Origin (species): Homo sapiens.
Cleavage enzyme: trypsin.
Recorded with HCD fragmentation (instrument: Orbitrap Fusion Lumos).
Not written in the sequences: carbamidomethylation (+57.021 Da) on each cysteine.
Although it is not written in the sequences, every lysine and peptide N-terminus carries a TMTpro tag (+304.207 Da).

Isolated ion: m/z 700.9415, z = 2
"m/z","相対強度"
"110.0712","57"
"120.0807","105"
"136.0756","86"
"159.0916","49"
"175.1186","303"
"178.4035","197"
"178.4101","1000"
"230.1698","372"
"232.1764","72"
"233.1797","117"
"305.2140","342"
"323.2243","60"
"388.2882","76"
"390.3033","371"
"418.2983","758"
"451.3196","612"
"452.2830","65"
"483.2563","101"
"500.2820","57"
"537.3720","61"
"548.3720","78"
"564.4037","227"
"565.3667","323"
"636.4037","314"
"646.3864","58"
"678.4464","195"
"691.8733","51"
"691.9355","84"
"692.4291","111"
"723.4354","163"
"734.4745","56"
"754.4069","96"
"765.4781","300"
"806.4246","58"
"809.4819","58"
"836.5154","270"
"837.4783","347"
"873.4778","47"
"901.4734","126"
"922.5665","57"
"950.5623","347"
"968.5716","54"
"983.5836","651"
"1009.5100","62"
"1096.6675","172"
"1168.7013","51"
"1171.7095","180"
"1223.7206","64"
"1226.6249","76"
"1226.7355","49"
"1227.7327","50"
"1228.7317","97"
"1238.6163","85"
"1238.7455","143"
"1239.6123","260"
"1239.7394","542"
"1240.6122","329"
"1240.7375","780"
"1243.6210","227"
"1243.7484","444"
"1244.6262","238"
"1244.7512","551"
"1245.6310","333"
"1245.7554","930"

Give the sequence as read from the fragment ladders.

Neutral mass 1399.868 Da (precursor m/z 700.9415, 2+).

Beginning at water plus a proton (19.018), read the y ions from the C-terminus:
y1 451.3196: +432.3018 = K(+304.21)
y2 564.4037: +113.0841 = L/I
y3 678.4464: +114.0427 = N
y4 765.4781: +87.0317 = S
y5 836.5154: +71.0373 = A
y6 983.5836: +147.0682 = F
From: last y ion; to: whole peptide (MH+); difference: 417.29 = L/I with the terminal +304.21

b series, read from the N-terminus, beginning at a proton (1.007):
b1 418.2983: +417.2910 = L/I with the terminal +304.21
b2 565.3667: +147.0684 = F
b3 636.4037: +71.0370 = A
b4 723.4354: +87.0317 = S
b5 837.4783: +114.0429 = N
b6 950.5623: +113.0840 = L/I
From the final b ion to the whole peptide (MH+ minus water): 432.30 = K(+304.21)

Peptide matched to the spectrum: IFASNLK, computed mass 1399.868 Da. The mass differences alone cannot distinguish L from I.

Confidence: 99%
Ion assignments: 120.0807 [immonium F], 305.2140 [cleaved tag], 390.3033 [a1], 418.2983 [b1], 451.3196 [y1], 537.3720 [a2], 564.4037 [y2], 565.3667 [b2], 636.4037 [b3], 678.4464 [y3], 691.9355 [prec-H2O^2+], 692.4291 [prec-NH3^2+], 723.4354 [b4], 765.4781 [y4], 809.4819 [a5], 836.5154 [y5], 837.4783 [b5], 922.5665 [a6], 950.5623 [b6], 983.5836 [y6]